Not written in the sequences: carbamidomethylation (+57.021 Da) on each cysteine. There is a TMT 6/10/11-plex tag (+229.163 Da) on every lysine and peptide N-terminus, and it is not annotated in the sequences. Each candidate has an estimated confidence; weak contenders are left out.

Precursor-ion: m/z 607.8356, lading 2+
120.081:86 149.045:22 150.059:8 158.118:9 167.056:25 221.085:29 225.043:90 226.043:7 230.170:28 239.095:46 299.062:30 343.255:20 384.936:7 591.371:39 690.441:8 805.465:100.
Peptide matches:
1. ITFVDFIM | near certain
Mods: only the fixed ones
Formula: C56[13C]4H92N9[15N]O14S
Calculated mass: 1213.6620 Da
Error: -4.4 ppm
Share of listed intensity explained: 52%
Fragment annotation: Imm-F (120.081) | y(1) (150.059) | intact tag (230.170) | b(1) (343.255) | b(3) (591.371) | b(4) (690.441) | b(5) (805.465)

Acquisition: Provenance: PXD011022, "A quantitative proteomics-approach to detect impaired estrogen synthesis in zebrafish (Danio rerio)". The biological source of the sample is Danio rerio. The sample: material: liver; time: 21 days exposure. Proteins were cut into peptides with trypsin. These spectra were measured on Q Exactive.